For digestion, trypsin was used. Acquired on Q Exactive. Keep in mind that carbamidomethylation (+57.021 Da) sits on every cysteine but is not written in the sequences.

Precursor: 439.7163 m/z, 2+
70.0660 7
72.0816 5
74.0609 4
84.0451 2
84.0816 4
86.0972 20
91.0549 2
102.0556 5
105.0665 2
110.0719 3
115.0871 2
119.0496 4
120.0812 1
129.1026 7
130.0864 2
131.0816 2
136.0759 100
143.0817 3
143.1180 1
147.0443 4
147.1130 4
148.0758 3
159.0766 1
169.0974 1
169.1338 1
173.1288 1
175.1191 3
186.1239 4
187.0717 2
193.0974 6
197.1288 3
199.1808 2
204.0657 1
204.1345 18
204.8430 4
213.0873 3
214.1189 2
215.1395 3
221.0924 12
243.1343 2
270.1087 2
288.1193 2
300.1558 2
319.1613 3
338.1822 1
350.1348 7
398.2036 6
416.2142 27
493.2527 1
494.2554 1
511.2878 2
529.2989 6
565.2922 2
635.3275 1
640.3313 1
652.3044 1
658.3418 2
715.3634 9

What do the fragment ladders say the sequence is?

The neutral mass calculated from the precursor m/z 439.7163 and charge 2+ is 877.418 Da.

In the y series, reading runs from the C-terminus and begins at water plus a proton (19.018):
y1 147.1130: +128.0952 = K
y2 204.1345: +57.0215 = G
y3 319.1613: +115.0268 = D
y4 416.2142: +97.0529 = P
y5 529.2989: +113.0847 = L/I
y6 658.3418: +129.0429 = E
y7 715.3634: +57.0216 = G
Delta mass, final y ion to intact peptide (MH+): 163.06 = Y

The b series goes from the N-terminus, and its starting value is a proton (1.007):
b2 221.0924: +220.0851 = a gap that could be G + Y
b3 350.1348: +129.0424 = E

The peptide that matches is YGELPDGK, with a calculated mass of 877.418 Da. Telling L from I takes more than these masses.

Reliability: 99%
Labelled peaks:
Imm-P	70.07
Imm-E-H2O	84.05
Imm-K-NH3	84.08
Imm-L/I	86.10
Imm-E	102.06
y1-H2O	129.10
y1-NH3	130.09
Imm-Y	136.08
y1	147.11
int GE-CO	159.08
y2-H2O	186.12
int GE	187.07
a2	193.10
y2	204.13
int PD	213.09
int EL-CO	215.14
b2	221.09
int EL	243.13
int PDG	270.11
int GEL	300.16
y3	319.16
b3	350.13
y4-H2O	398.20
y4	416.21
y5-H2O	511.29
y5	529.30
y6-H2O	640.33
y6	658.34
y7	715.36